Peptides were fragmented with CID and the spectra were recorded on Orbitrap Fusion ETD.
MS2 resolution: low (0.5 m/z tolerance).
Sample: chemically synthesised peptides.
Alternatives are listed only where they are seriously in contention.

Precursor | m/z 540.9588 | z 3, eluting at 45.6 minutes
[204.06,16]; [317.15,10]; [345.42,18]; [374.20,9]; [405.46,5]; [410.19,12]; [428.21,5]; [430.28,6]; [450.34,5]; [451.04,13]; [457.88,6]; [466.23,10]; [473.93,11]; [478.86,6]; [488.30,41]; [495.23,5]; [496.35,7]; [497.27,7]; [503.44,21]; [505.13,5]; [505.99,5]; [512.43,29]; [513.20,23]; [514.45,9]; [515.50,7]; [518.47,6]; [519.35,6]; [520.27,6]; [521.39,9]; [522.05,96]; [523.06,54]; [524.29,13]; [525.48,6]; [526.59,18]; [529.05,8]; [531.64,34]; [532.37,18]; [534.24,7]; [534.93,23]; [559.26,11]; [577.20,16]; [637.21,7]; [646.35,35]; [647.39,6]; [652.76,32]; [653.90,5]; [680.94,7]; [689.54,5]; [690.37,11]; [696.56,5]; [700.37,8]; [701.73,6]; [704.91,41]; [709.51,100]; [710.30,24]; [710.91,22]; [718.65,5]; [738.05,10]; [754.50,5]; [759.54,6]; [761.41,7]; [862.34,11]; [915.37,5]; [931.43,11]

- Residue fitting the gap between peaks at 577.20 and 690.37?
  With a residue mass of 113.08, leucine or isoleucine (L/I) matches the gap of 113.17.

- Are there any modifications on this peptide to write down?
  No reportable modification.

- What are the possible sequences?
  HGPEVGLGDLSEIIGK
Estimated confidence: 99%

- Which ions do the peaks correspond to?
    204.06 y2
  317.15 y3
  374.20 b8(2+)
  430.28 y4
  466.23 y9(2+)
  488.30 b10(2+)
  520.27 b5
  531.64 b11(2+)
  534.93 prec-H2O(3+)
  559.26 y5
  577.20 b6
  646.35 y6
  647.39 y6 13C
  652.76 b13(2+)
  690.37 b7
  704.91 y14-H2O(2+)
  709.51 b14(2+)
  738.05 b15(2+)
  759.54 y7
  862.34 b9
  931.43 y9

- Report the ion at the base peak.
  m/z 709.51 is b14(2+): the first 14 residues (HGPEVGLGDLSEII), charge 2+.